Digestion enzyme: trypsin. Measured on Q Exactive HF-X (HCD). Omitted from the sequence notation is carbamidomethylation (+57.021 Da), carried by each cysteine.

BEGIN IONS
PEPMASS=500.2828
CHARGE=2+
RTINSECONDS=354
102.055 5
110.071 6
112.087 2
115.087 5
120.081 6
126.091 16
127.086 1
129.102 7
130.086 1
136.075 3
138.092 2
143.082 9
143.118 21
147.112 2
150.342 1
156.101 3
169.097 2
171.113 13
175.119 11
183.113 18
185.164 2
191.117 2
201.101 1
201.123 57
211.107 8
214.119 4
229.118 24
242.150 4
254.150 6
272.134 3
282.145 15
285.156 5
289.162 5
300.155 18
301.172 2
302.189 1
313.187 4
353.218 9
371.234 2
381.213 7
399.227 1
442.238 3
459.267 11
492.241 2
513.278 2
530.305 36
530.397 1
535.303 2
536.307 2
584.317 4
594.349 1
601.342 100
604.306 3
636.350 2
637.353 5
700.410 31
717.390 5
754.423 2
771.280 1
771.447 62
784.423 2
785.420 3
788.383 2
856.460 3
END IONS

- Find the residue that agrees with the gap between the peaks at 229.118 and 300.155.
  A gap of 71.037 fits alanine (A), residue mass 71.037.

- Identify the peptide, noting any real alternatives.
  1. EVAVAAK[Acetyl]NR | 99%

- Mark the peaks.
  175.119 y1
289.162 y2
459.267 y3
530.305 y4
601.342 y5
301.172 y5²⁺
700.410 y6
771.447 y7
229.118 b2
300.155 b3
399.227 b4
272.134 y2-NH3
442.238 y3-NH3
513.278 y4-NH3
584.317 y5-NH3
754.423 y7-NH3
211.107 b2-H2O
282.145 b3-H2O
381.213 b4-H2O
102.055 a1
201.123 a2
115.087 int. AA-CO
143.082 int. AA
171.113 int. VA
242.150 int. AK[Acetyl]
285.156 int. K[Acetyl]N
313.187 int. AAK[Acetyl]
112.087 imm R-NH3
126.091 imm K(ac)-NH3
143.118 imm K(ac)